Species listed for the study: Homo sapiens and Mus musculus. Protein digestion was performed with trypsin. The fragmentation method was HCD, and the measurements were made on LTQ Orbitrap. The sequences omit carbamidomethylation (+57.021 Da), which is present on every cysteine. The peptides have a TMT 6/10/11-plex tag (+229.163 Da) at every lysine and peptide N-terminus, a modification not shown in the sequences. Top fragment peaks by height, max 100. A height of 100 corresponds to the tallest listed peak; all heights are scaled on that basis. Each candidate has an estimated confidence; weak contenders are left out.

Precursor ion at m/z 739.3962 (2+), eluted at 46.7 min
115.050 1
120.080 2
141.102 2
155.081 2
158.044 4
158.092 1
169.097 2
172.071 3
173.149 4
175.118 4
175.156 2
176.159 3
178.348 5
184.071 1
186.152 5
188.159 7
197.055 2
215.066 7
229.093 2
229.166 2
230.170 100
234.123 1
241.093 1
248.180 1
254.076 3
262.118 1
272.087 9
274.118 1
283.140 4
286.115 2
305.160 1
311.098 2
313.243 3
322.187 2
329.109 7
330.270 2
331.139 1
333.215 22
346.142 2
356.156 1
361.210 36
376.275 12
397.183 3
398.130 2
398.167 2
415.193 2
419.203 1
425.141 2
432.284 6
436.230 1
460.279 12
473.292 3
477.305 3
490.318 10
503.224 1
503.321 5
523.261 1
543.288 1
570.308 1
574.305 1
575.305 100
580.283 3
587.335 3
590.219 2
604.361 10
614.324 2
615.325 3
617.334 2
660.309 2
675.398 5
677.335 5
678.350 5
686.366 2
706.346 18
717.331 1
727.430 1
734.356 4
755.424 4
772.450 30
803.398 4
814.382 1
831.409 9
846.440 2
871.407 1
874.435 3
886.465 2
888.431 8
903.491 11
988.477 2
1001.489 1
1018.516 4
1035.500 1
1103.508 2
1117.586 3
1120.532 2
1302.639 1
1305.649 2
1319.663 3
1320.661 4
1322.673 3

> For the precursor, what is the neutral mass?
Mass (neutral) 1476.778 Da, computed as (m/z − 1.00728) × 2.

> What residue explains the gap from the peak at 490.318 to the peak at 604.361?
They sit 114.043 apart, and that matches asparagine (N) (residue mass 114.043).

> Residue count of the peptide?
The peptide has 9 residues.

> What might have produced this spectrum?
MVDMPANNK (99%)

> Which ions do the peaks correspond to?
141.102 = internal PA-28, 169.097 = internal PA, 229.093 = internal NN, 230.170 = whole tag, 283.140 = internal PAN, 333.215 = a1, 346.142 = internal VDM, 361.210 = b1, 376.275 = y1, 397.183 = internal PANN, 432.284 = a2, 460.279 = b2, 473.292 = y2-17, 490.318 = y2, 575.305 = b3, 587.335 = y3-17, 604.361 = y3, 675.398 = y4, 678.350 = a4, 706.346 = b4, 755.424 = y5-17, 772.450 = y5, 803.398 = b5, 846.440 = a6, 874.435 = b6, 886.465 = y6-17, 903.491 = y6, 988.477 = b7, 1001.489 = y7-17, 1018.516 = y7, 1117.586 = y8